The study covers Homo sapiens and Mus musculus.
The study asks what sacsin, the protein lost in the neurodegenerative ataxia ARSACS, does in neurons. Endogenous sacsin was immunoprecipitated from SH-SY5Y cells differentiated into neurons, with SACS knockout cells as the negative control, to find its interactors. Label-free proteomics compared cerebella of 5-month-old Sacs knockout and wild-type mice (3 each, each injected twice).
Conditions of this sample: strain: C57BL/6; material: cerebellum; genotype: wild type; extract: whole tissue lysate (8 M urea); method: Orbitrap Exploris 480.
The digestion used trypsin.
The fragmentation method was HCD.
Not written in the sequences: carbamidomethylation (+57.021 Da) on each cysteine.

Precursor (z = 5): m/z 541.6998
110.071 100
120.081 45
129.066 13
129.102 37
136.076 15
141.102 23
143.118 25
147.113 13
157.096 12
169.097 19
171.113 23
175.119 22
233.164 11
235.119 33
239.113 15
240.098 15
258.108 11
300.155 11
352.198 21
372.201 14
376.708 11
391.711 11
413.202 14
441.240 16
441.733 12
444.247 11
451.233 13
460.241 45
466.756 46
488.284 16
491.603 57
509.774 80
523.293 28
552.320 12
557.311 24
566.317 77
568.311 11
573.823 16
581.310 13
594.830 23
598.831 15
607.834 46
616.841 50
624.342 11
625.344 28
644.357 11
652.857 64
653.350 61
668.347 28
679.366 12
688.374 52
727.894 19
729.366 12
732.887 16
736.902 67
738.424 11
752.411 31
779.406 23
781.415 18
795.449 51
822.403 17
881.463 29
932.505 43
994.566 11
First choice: HPAQLRTDVLTPAGTTIHGLHALER
Assignment confidence: 0.99
PTMs: none
Chemical formula: C118H194N38O35
Calculated monoisotopic mass: 2703.4569 Da
Precursor mass error: +2.1 ppm
Share of listed intensity explained: 64%
Cleavages seen: 15 of 24
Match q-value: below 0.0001
Labelled peaks:
110.071 100 immonium H
120.081 45 n/a
129.066 13 AG internal
129.102 37 n/a
136.076 15 n/a
141.102 23 PA-CO internal
143.118 25 GL-CO internal
147.113 13 n/a
157.096 12 n/a
169.097 19 PA internal
171.113 23 GL internal
175.119 22 y1
233.164 11 n/a
235.119 33 b2
239.113 15 n/a
240.098 15 n/a
258.108 11 n/a
300.155 11 n/a
352.198 21 TIH internal
372.201 14 n/a
376.708 11 n/a
391.711 11 n/a
413.202 14 n/a
441.240 16 n/a
441.733 12 n/a
444.247 11 n/a
451.233 13 b8-H2O²⁺
460.241 45 b8²⁺
466.756 46 y8²⁺
488.284 16 y4
491.603 57 y14³⁺
509.774 80 b9²⁺
523.293 28 n/a
552.320 12 n/a
557.311 24 b10-H2O²⁺
566.317 77 b10²⁺
568.311 11 n/a
573.823 16 y10²⁺
581.310 13 n/a
594.830 23 n/a
598.831 15 n/a
607.834 46 b11-H2O²⁺
616.841 50 b11²⁺
624.342 11 y11²⁺
625.344 28 y5
644.357 11 n/a
652.857 64 y12²⁺
653.350 61 n/a
668.347 28 n/a
679.366 12 y13-H2O²⁺
688.374 52 y13²⁺
727.894 19 y14-H2O²⁺
729.366 12 n/a
732.887 16 n/a
736.902 67 y14²⁺
738.424 11 y6
752.411 31 n/a
779.406 23 n/a
781.415 18 n/a
795.449 51 y7
822.403 17 n/a
881.463 29 n/a
932.505 43 y8
994.566 11 n/a